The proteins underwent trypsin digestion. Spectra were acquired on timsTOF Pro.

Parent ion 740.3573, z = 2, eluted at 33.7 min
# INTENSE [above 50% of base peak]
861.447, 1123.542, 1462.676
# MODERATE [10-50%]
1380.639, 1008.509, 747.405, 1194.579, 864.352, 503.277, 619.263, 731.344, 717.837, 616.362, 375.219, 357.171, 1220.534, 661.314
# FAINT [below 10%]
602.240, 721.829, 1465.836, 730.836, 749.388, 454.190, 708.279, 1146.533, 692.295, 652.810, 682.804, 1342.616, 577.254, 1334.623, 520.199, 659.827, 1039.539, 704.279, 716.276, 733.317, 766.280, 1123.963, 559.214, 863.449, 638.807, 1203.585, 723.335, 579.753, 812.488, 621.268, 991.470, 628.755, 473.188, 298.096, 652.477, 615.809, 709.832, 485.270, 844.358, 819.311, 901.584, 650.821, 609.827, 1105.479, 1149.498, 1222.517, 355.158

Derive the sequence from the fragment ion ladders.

The precursor, m/z 740.3573 with charge state 2+, has neutral mass 1478.700 Da.

The y series goes from the C-terminus, and its starting value is water plus a proton (19.018):
y 375.219: +356.201 = residues not identified by this step
y 503.277: +128.058 = Q
y 616.362: +113.085 = L/I
y 747.405: +131.043 = M
y 861.447: +114.042 = N
y 1008.509: +147.062 = F
y 1123.542: +115.033 = D
y 1194.579: +71.037 = A
y 1380.639: +186.060 = a mass that would fit W, or A + D, or E + G
Spacing between the final y ion and MH+: 99.07 = V

b series from the N-terminal end, starting value H+ (1.007):
b 357.171: +356.164 = residues not identified by this step
b 619.263: +262.092 = a mass that would fit D + F, or M + M
b 733.317: +114.054 = N
b 864.352: +131.035 = M
b 1105.479: +241.127 = a mass that would fit L/I + Q
How far from the last b ion to MH+ minus water? 356.22 = residues not identified by this step

Putting the steps together: V{186.060}ADFNMLQ{356.201}. This is not a full sequence. Read L as L or I.

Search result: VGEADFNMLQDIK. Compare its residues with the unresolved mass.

The gap of 186.060 is GE, calculated 186.064.
The gap of 356.201 is DIK, calculated 356.206.
The whole peptide comes to 1478.708 Da, against 1478.700 measured.

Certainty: secure
Peak assignments: [(375.219, "y3"), (503.277, "y4"), (616.362, "y5"), (747.405, "y6"), (861.447, "y7"), (1008.509, "y8"), (1123.542, "y9"), (1194.579, "y10"), (1380.639, "y12"), (357.171, "b4"), (619.263, "b6"), (733.317, "b7"), (864.352, "b8"), (1105.479, "b10"), (1220.534, "b11"), (485.270, "y4-H2O"), (991.470, "y8-NH3"), (454.190, "b5-H2O"), (716.276, "b7-NH3"), (731.344, "parent-H2O 2+")]